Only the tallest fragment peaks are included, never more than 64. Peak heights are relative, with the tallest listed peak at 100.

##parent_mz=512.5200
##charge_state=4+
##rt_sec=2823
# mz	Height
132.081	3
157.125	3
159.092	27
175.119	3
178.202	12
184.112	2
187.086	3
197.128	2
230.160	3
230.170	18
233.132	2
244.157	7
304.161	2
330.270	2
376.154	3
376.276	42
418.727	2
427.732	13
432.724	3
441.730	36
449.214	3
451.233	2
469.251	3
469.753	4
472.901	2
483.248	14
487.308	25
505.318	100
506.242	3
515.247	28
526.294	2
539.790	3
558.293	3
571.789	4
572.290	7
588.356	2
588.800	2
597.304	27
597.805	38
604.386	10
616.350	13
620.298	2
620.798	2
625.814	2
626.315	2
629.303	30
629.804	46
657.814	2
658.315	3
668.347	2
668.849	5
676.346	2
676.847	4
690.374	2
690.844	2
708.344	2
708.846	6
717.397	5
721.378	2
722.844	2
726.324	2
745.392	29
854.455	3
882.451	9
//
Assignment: K[TMT6plex]EEEHM[Oxidation]IDWVEK[TMT6plex]
Probability: 95%
Competing matches: [TMT6plex]-KEEEHM[Oxidation]IDWVEK[TMT6plex], probability 5%
Calculated monoisotopic mass: 2046.0498 Da
Mass error: +0.5 ppm
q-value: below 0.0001
Identified fragments (top candidate):
376.276  y1
505.318  y2
604.386  y3
487.308  b2
244.157  b2++
616.350  b3
745.392  b4
882.451  b5
441.730  b5++
515.247  b6++
571.789  b7++
629.303  b8++
432.724  b5-H2O++
506.242  b6-H2O++
620.298  b8-H2O++
330.270  a1
588.356  a3
717.397  a4
854.455  a5
376.154  int. M[Oxidation]ID
159.092  Imm-W
230.170  intact tag
620.798  b8-H2O++ isotope
629.804  b8++ isotope

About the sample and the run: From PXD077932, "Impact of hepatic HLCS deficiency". The origin of the sample is Mus musculus. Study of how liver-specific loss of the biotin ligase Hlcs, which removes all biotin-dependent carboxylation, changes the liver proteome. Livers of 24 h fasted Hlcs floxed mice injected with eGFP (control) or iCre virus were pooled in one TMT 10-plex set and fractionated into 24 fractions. Protease: trypsin. Instrument: Orbitrap Fusion Lumos, HCD.